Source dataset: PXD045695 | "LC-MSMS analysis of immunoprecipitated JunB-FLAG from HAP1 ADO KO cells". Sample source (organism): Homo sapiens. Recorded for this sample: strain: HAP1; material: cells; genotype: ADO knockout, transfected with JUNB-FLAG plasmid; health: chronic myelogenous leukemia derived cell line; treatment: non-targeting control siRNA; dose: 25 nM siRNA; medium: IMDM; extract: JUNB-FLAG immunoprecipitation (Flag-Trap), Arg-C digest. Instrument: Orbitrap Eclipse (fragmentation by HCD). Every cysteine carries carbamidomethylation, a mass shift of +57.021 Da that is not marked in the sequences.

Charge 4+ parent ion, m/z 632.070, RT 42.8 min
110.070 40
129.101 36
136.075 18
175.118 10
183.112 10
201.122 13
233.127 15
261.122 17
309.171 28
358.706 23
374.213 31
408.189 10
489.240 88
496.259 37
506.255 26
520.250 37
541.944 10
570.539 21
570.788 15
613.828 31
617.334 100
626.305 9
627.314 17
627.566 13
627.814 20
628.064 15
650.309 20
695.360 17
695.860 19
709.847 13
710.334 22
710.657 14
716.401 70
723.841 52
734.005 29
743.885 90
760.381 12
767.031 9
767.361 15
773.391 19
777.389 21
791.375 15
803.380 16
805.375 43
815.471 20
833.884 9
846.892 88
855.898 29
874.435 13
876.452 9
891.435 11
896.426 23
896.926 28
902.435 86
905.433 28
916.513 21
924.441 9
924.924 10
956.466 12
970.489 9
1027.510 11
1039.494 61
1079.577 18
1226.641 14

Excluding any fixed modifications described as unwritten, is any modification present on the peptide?
No, none to report.

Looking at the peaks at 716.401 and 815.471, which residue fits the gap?
The two peaks differ by 99.070; this matches valine (V), residue mass 99.068.

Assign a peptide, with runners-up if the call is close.
LTAREAMEHPYFYTVVKDQAR
Certainty: 99%

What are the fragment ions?
110.070: imm H
136.075: imm Y
175.118: y1
183.112: internal TV-H2O
201.122: internal TV
233.127: internal PY-CO
261.122: internal PY
309.171: y5^2
358.706: y6^2
374.213: y3
408.189: internal PYF
489.240: y4
496.259: y12^3
520.250: b9^2
541.944: y13^3
613.828: y10^2
617.334: y5
627.566: parent-H2O^4
627.814: parent-NH3^4
628.064: parent-NH3^4 M+1
650.309: b11^2
695.360: y11^2
695.860: y11^2 M+1
716.401: y6
723.841: b12^2
743.885: y12^2
773.391: b7
805.375: b13^2
815.471: y7
846.892: b14-H2O^2
855.898: b14^2
874.435: a8
896.426: b15-H2O^2
896.926: b15-NH3^2
902.435: b8
905.433: b15^2
916.513: y8
1039.494: b9
1079.577: y9
1226.641: y10

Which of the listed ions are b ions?
b7, b8, b9, b11, b12, b13, b14 and b15.

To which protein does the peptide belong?
Casein kinase II subunit alpha (CSNK2A1, P68400), residues 313 to 333; the same sequence is also encoded elsewhere (other genes: 1).

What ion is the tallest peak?
mz=617.334; ion=y5; description=the last 5 residues (KDQAR), charge 1+